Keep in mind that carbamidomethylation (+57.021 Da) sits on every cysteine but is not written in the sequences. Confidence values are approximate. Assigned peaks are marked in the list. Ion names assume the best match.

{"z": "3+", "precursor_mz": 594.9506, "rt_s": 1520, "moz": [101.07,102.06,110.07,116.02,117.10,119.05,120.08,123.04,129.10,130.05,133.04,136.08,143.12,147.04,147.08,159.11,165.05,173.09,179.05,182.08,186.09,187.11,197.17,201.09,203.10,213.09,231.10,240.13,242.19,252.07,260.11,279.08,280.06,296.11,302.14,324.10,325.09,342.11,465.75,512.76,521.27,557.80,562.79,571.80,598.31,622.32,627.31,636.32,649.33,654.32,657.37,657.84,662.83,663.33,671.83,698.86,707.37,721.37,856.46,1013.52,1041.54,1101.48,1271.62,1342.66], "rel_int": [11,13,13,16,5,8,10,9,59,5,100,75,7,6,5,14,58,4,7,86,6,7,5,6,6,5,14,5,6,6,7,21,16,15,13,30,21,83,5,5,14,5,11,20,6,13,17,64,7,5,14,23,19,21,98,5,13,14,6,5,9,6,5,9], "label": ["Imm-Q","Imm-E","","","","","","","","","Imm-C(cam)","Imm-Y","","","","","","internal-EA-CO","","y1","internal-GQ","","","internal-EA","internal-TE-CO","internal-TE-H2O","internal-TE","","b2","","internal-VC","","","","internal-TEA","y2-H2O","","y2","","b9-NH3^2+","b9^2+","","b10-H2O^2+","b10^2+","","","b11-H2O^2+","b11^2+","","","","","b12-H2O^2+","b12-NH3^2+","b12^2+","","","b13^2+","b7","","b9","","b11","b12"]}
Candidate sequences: {"KLEEREAGQTEAVCY": "99%"}
Modifications: only the fixed ones
Formula: C74H119N21O28S
Theoretical neutral mass: 1781.8254 Da
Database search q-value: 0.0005
Termini: one end was not made by the enzyme

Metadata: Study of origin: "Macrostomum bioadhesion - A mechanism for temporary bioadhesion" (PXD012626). The origin of the sample is Macrostomum lignano. The sample: strain: DV1; material: tail tissue; extract: deglycosylated. Digestion: Lys-N. Acquired on Q Exactive with HCD.